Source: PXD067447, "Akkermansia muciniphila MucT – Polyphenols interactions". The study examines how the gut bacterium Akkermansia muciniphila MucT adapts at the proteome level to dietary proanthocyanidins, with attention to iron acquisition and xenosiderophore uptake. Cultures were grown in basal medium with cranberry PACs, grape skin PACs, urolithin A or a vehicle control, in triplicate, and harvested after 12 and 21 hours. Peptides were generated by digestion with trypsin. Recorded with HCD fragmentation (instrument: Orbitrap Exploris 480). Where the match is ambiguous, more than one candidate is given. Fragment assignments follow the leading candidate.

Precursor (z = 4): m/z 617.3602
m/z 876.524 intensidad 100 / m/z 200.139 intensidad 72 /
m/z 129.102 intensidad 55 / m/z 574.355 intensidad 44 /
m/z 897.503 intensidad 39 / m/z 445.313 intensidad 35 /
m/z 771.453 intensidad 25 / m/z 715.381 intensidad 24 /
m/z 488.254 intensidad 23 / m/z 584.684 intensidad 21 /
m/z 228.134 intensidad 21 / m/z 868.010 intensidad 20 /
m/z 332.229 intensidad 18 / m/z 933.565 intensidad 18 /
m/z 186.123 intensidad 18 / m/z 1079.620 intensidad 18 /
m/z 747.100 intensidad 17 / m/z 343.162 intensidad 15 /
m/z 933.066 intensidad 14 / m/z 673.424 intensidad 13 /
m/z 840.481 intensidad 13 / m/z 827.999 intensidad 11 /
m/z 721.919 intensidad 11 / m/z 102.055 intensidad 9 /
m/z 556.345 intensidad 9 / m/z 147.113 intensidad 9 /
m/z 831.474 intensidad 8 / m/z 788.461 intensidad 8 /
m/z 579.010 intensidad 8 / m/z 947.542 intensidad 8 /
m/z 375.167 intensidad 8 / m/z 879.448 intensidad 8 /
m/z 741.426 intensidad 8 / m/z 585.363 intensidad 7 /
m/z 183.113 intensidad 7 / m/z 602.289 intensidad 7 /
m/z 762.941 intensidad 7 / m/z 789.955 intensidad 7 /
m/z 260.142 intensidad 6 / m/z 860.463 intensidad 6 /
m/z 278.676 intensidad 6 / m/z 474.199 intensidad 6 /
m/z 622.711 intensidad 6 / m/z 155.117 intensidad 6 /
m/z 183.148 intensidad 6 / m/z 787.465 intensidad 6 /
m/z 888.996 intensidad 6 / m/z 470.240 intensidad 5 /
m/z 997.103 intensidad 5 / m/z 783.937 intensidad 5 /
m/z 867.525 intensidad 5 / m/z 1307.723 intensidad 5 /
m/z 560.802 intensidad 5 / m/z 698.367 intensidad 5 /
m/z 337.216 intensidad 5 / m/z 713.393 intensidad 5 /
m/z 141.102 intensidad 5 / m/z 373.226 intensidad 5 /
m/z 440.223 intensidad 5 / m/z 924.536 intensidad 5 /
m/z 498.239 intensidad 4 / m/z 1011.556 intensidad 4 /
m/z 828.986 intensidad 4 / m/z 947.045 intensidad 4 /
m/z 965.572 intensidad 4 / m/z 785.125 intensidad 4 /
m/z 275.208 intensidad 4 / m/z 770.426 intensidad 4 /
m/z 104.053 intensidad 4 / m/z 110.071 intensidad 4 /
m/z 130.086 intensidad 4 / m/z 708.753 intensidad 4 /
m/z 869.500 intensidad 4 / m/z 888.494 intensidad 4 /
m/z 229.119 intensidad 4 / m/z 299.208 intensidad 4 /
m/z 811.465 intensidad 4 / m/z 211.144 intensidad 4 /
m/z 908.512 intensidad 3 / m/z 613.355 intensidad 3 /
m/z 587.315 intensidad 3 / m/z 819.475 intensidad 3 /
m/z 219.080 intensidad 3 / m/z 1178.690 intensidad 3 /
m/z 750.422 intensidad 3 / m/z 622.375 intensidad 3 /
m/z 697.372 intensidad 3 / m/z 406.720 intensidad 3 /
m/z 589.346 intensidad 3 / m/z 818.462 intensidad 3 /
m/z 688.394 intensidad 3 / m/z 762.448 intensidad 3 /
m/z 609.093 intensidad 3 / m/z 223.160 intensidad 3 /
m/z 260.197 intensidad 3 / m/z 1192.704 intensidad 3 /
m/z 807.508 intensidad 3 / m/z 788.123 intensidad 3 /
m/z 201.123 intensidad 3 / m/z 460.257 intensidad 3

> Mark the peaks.
102.055 = immonium E, 104.053 = immonium M, 129.102 = y1-H2O, 130.086 = y1-NH3, 147.113 = y1, 183.148 = int. IP-CO, 186.123 = int. GK, 200.139 = a2, 201.123 = int. ID-CO, 211.144 = int. IP, 223.160 = y4++, 228.134 = b2, 229.119 = int. ID, 260.142 = int. MK, 275.208 = y2, 278.676 = y5-H2O++, 299.208 = int. IGK, 332.229 = y3, 337.216 = y6++, 343.162 = b3, 373.226 = int. MKI, 375.167 = int. DMK, 406.720 = b7++, 445.313 = y4, 474.199 = b4, 488.254 = int. IDMK, 556.345 = y5-H2O, 574.355 = y5, 584.684 = y16+++, 622.375 = y17+++, 622.711 = y17+++ 13C, 673.424 = y6, 697.372 = b6-H2O, 708.753 = y19+++, 715.381 = b6, 721.919 = y13++, 747.100 = y20+++, 762.448 = y14-H2O++, 762.941 = y14-NH3++, 771.453 = y14++, 787.465 = y7, 789.955 = b14++, 819.475 = y15-NH3++, 827.999 = y15++, 831.474 = b15-H2O++, 840.481 = b15++, 867.525 = y16-H2O++, 868.010 = y16-NH3++, 876.524 = y16++, 888.494 = b16-H2O++, 888.996 = b16-H2O++ 13C, 897.503 = b16++, 933.066 = y17++, 933.565 = y17++ 13C, 997.103 = y18++, 1011.556 = b18++

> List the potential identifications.
NIDMKIPLVVRLEGTNVEIGKK
Confidence in the match: very high

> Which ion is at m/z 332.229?
m/z 332.229, ion y3, the last 3 residues (GKK), charge 1+.

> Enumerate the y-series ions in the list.
y1, y2, y3, y4, y5, y6, y7, y13, y14, y15, y16, y17, y18, y19 and y20.

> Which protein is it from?
Succinate--CoA ligase [ADP-forming] subunit beta (sucC, B2UMH5), residues 345 to 366.